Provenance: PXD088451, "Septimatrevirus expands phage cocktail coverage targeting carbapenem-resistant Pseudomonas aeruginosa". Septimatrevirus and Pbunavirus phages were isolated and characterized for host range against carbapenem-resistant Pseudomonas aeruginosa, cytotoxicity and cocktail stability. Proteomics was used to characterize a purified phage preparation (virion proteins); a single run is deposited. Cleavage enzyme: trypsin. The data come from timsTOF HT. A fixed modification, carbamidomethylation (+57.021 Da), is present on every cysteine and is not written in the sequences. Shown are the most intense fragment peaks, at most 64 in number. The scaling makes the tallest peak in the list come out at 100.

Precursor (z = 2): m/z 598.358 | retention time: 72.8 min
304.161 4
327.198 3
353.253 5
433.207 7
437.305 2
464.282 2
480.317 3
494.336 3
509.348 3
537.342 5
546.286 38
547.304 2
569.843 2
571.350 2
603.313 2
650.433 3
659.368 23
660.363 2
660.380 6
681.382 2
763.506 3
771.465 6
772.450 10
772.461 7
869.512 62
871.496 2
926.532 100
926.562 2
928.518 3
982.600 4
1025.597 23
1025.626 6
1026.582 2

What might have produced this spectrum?
1. GLVGPLIIEER: 0.99

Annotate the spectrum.
y2 304.161
b4 327.198
y3 433.207
b6 537.342
y4 546.286
y10^2 569.843
b7 650.433
y5 659.368
b8 763.506
y6 772.461
y7 869.512
y8 926.532
y9 1025.597

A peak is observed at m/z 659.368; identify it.
Peak m/z 659.368 -> y5: the last 5 residues (IIEER), charge 1+.